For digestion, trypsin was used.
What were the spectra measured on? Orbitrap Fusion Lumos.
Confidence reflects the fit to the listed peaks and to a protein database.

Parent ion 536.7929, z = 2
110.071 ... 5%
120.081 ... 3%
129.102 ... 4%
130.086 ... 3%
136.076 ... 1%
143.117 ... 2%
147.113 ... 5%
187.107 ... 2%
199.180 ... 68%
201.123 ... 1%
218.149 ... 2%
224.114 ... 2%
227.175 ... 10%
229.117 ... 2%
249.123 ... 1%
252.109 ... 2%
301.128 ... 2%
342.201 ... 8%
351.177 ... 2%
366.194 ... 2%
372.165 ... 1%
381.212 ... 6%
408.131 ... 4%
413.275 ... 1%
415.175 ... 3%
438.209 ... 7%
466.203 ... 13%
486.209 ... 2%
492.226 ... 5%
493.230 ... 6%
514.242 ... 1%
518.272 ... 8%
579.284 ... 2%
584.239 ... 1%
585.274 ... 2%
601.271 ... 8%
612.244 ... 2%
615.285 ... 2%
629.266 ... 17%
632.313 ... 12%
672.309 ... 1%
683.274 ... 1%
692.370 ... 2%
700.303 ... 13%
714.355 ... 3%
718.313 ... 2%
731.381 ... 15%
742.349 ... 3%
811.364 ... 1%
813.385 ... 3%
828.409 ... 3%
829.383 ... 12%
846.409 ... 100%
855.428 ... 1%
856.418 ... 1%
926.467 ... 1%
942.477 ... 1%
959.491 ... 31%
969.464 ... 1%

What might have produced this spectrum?
LIDVNHYAK [secure, 99%]

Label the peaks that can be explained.
imm(H) at 110.071, y1-H2O at 129.102, y1-NH3 at 130.086, imm(Y) at 136.076, y1 at 147.113, a2 at 199.180, y2-NH3 at 201.123, y2 at 218.149, internal NH-CO at 224.114, b2 at 227.175, internal ID at 229.117, internal NH at 252.109, internal HY at 301.128, b3 at 342.201, internal VNH at 351.177, y6^2 at 366.194, internal HYA at 372.165, y3 at 381.212, internal DVNH at 466.203, internal NHYA at 486.209, internal VNHY at 514.242, y4 at 518.272, y5-NH3 at 615.285, y5 at 632.313, b6 at 692.370, y6-NH3 at 714.355, y6 at 731.381, y7-NH3 at 829.383, y7 at 846.409, b7 at 855.428, b8 at 926.467, y8 at 959.491

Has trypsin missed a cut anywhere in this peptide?
No site was missed.